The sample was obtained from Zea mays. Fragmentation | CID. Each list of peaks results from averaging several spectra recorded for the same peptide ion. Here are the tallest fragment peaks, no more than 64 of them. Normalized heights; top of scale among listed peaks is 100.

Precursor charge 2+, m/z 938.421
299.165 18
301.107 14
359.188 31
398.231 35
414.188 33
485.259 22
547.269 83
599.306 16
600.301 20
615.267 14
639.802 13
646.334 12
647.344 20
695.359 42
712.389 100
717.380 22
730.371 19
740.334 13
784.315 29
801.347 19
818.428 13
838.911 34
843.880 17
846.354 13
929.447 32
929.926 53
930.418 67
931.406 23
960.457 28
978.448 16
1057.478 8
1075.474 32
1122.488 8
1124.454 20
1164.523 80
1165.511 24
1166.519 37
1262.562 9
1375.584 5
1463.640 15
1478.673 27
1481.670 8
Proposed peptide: GDQLSNWDTESNAVDPK, 0.99
Elemental formula: C78H118N22O32
Theoretical neutral mass: 1874.8282 Da
Explained intensity: 32%
Bond coverage: 8 of 16
What each peak is: 359.188 -> y3; 730.371 -> y7; 960.457 -> y9; 1075.474 -> y10; 1375.584 -> y12; 301.107 -> b3; 414.188 -> b4; 615.267 -> b6; 801.347 -> b7; 1057.478 -> y10-H2O; 843.880 -> y15-NH3^2; 784.315 -> b7-NH3; 929.926 -> prec-NH3^2; 930.418 -> prec-NH3^2 iso1